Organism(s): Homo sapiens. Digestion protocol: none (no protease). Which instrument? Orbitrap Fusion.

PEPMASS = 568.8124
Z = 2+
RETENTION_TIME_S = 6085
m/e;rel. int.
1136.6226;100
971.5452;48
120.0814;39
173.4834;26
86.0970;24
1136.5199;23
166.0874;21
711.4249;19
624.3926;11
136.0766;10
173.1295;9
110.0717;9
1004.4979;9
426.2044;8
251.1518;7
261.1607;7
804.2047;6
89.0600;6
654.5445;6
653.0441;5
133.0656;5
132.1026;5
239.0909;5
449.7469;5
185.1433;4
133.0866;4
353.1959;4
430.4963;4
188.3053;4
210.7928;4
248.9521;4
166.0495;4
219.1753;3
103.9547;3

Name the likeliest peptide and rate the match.
FLIHLSPYF (confidence 90%)

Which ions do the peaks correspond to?
y1 (166.0874), y3 (426.2044), b2 (261.1607), b5 (624.3926), b6 (711.4249), b8 (971.5452), prec (1136.6226), int(IH) (251.1518), L/I immonium (86.0970), H immonium (110.0717), F immonium (120.0814), Y immonium (136.0766)